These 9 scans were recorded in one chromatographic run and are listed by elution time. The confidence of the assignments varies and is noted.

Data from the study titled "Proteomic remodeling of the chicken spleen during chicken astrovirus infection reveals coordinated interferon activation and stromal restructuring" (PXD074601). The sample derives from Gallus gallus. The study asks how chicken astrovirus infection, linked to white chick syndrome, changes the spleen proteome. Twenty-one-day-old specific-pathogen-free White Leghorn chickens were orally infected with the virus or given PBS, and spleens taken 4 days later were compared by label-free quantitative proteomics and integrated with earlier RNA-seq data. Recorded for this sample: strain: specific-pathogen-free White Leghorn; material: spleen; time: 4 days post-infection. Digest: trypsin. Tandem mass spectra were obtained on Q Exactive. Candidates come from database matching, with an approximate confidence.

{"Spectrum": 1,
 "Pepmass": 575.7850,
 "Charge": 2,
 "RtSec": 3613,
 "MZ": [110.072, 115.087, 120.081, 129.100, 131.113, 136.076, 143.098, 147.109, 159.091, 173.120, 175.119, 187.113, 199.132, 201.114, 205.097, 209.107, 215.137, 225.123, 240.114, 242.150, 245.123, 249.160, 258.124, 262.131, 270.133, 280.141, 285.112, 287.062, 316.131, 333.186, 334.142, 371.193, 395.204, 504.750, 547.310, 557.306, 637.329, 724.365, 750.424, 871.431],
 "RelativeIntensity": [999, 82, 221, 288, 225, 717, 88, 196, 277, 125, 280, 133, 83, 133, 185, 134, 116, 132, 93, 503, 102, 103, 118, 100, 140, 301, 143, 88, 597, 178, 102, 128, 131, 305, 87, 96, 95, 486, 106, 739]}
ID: AAHFSLEGYR
Reliability: 99%
Precursor mass error: -1.1 ppm | Cleavages seen: 6 of 9 | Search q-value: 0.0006 | Protein's organism: Gallus gallus | Order not shown by the fragments: L6-E7, G8-Y9
Annotation: 175.119 -> y1 +R; 395.204 -> y3 +GY; 637.329 -> y5 +LE; 724.365 -> y6 +S; 871.431 -> y7 +F; 504.750 -> y8++ +H; 280.141 -> b3 +AAH; 262.131 -> b3-H2O; 115.087 -> a2; 110.072 -> imm H; 120.081 -> imm F; 136.076 -> imm Y

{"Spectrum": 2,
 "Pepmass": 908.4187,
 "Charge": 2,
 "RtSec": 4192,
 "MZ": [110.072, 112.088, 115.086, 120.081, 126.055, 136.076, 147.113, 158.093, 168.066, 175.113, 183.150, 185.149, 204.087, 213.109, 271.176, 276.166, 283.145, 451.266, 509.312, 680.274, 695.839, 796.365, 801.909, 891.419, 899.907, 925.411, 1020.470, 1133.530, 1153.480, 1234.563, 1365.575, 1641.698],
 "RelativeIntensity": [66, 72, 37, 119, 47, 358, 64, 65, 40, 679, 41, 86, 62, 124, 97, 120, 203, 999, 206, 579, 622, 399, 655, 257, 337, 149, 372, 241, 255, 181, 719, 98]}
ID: YFDRVDENNPDYLR
Reliability: 99%
Precursor mass error: +0.3 ppm | Cleavages seen: 7 of 13 | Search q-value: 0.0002 | Order not shown by the fragments: Y1-D3, V5-D6, P10-D11, Y12-L13
Annotation: 451.266 -> y3 +YLR; 891.419 -> y7; 1020.470 -> y8 +E; 1234.563 -> y10 +VD; 695.839 -> y11++ +R; 796.365 -> b6; 925.411 -> b7 +E; 1153.480 -> b9 +NN; 1365.575 -> b11 +PD; 1641.698 -> b13 +YL; 158.093 -> y1-NH3; 271.176 -> y2-NH3; 283.145 -> a2; 899.907 -> parent-NH3++; 112.088 -> imm R-NH3; 120.081 -> imm F; 136.076 -> imm Y

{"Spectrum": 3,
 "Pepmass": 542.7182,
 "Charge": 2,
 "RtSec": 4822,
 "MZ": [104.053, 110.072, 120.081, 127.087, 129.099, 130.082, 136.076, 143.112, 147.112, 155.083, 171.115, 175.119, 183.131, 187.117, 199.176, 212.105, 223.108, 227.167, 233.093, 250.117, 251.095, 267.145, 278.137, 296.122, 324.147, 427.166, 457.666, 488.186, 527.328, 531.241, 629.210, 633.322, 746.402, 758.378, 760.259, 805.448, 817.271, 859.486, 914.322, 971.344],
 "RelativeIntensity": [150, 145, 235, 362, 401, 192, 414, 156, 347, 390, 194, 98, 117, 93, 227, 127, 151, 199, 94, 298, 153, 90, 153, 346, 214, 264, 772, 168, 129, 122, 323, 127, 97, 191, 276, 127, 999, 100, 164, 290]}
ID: LGPGMSDMC[Methylthio]K
Reliability: 99%
Precursor mass error: -0.3 ppm | Cleavages seen: 6 of 9 | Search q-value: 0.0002 | Protein's organism: Gallus gallus | Order not shown by the fragments: S6-C9
Annotation: 147.112 -> y1 +K; 629.210 -> y5; 760.259 -> y6 +M; 817.271 -> y7 +G; 914.322 -> y8 +P; 457.666 -> y8++; 971.344 -> y9 +G; 171.115 -> b2 +LG; 212.105 -> GPG internal; 104.053 -> imm M

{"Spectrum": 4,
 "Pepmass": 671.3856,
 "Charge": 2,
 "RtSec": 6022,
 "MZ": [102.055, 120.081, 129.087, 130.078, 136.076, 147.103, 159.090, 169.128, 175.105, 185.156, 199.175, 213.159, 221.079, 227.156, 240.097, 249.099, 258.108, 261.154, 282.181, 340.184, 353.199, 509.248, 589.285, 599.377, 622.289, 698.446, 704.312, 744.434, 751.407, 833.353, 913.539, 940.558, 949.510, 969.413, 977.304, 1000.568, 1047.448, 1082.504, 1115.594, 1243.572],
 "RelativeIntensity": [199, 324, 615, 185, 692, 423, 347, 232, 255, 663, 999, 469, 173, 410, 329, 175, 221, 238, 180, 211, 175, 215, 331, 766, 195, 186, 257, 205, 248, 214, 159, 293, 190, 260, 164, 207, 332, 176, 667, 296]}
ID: LLDSSQVPELIK
Reliability: 90%
Precursor mass error: +1.1 ppm | Cleavages seen: 5 of 11 | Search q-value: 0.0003 | Protein's organism: Gallus gallus | Order not shown by the fragments: S5-Q6, P8-K12
Annotation: 599.377 -> y5; 698.446 -> y6 +V; 913.539 -> y8 +SQ; 1000.568 -> y9 +S; 1115.594 -> y10 +D; 102.055 -> imm E

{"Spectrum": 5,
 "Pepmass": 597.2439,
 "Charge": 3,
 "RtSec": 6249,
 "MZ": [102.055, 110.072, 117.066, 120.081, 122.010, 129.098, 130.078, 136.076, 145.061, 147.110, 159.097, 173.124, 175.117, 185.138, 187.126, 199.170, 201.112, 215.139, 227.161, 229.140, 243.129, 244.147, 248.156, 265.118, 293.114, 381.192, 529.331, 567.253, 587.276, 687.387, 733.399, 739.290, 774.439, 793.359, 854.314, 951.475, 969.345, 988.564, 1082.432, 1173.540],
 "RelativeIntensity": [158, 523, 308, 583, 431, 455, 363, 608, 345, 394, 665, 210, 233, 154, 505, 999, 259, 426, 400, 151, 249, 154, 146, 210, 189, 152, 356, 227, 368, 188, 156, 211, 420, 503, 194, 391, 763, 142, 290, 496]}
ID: SGC[Methylthio]EGHPPWPEGIC[Methylthio]TK
Reliability: 90%
Precursor mass error: +0.4 ppm | Cleavages seen: 4 of 15 | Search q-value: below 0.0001 | Protein's organism: Gallus gallus | Order not shown by the fragments: S1-G2, C3-H6, P7-W9, P10-C14, T15-K16
Annotation: 248.156 -> y2 +TK; 793.359 -> y7; 1173.540 -> y10 +PPW; 587.276 -> y10++; 145.061 -> b2 +SG; 117.066 -> a2; 381.192 -> PPW internal; 567.253 -> PWPEG internal; 102.055 -> imm E; 110.072 -> imm H

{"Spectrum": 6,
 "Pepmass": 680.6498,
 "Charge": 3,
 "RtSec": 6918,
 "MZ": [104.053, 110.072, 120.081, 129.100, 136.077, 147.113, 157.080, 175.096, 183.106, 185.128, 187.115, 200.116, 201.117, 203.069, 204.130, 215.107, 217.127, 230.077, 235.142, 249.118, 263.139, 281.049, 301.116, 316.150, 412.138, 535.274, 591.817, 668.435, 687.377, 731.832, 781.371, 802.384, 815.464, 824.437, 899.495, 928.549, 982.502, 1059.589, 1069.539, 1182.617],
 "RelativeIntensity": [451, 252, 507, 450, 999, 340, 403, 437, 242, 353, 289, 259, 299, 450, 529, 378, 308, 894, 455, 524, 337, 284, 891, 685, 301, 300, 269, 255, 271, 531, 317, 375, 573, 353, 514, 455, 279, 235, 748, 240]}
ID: SDIYVC[Methylthio]MISSAHNVAAQGK
Reliability: 99%
Precursor mass error: +0.1 ppm | Cleavages seen: 11 of 18 | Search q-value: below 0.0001 | Protein's organism: Gallus gallus | Order not shown by the fragments: S1-D2, C6-M7, S10-A11, N13-Q17
Annotation: 147.113 -> y1 +K; 204.130 -> y2 +G; 687.377 -> y7; 824.437 -> y8 +H; 982.502 -> y10 +SA; 1069.539 -> y11 +S; 535.274 -> y11++; 1182.617 -> y12 +I; 591.817 -> y12++; 731.832 -> y14++ +C[Methylthio]M; 781.371 -> y15++ +V; 203.069 -> b2 +SD; 316.150 -> b3 +I; 235.142 -> YV-CO internal; 263.139 -> YV internal; 412.138 -> YVC[Methylthio] internal; 104.053 -> imm M; 110.072 -> imm H; 136.077 -> imm Y
Probably co-isolated: DNAMLAQLIQDK (2+, m/z 680.35): 230.077 -> b2; 301.116 -> b3; 815.464 -> y7; 928.549 -> y8; 1059.589 -> y9

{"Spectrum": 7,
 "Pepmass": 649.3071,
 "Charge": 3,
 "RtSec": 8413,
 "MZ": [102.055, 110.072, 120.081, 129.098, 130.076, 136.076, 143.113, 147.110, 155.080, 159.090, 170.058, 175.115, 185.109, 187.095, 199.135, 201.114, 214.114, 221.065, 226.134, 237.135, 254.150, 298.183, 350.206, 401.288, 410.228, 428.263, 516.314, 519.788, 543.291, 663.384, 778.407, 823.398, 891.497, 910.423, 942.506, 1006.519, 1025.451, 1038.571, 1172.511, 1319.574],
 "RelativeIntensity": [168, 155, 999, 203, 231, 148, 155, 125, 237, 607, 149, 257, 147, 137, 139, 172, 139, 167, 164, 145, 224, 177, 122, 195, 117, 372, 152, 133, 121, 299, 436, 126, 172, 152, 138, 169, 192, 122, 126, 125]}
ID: WNGVGIFFDSFDNDGKK
Reliability: 90%
Precursor mass error: -0.6 ppm | Cleavages seen: 6 of 16 | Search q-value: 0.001 | Protein's organism: Gallus gallus | Order not shown by the fragments: W1-I6, F11-K16
Annotation: 147.110 -> y1 +K; 823.398 -> y7; 910.423 -> y8 +S; 1025.451 -> y9 +D; 1172.511 -> y10 +F; 1319.574 -> y11 +F; 543.291 -> y5-H2O; 120.081 -> imm F; 159.090 -> imm W

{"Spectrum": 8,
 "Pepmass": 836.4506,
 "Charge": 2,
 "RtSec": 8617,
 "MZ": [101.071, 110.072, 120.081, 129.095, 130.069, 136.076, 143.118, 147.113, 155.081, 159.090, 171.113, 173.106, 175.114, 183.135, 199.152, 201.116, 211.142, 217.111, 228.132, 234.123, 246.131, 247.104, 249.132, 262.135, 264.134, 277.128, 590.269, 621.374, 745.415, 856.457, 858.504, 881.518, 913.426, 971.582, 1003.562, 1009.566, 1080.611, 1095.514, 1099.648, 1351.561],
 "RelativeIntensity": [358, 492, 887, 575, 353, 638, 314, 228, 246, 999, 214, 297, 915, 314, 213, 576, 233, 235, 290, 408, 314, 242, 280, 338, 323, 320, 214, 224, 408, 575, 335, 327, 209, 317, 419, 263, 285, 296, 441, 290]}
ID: GLGTDEGAIIEVLTQR
Reliability: 90%
Precursor mass error: +1.6 ppm | Cleavages seen: 6 of 15 | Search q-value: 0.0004 | Order not shown by the fragments: G1-L2, T4-E6, G7-A8, E11-R16
Annotation: 745.415 -> y6; 858.504 -> y7 +I; 971.582 -> y8 +I; 1099.648 -> y10 +GA; 171.113 -> b2 +GL; 228.132 -> b3 +G; 143.118 -> a2; 101.071 -> imm Q

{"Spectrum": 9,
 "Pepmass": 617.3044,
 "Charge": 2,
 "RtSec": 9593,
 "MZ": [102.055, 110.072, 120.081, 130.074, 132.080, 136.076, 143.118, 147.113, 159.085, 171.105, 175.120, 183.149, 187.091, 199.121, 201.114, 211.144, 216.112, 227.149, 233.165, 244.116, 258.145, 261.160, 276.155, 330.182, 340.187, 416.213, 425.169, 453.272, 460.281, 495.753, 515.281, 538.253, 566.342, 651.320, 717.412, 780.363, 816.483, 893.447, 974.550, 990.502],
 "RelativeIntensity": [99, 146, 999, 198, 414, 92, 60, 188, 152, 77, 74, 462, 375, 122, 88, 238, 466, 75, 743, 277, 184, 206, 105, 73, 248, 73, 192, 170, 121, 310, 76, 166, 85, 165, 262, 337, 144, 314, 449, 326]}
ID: GWPLELLC[Methylthio]EK
Reliability: 80%
Competing matches: GWPLELIC[Methylthio]EK, 20%
I/L variants: identical fragment masses.
Annotation for the leading candidate: 147.113 -> y1 +K; 276.155 -> y2 +E; 651.320 -> y5 +LLC[Methylthio]; 780.363 -> y6 +E; 893.447 -> y7 +L; 990.502 -> y8 +P; 495.753 -> y8++; 258.145 -> y2-H2O; 216.112 -> a2; 340.187 -> PLE internal; 453.272 -> PLEL internal; 102.055 -> imm E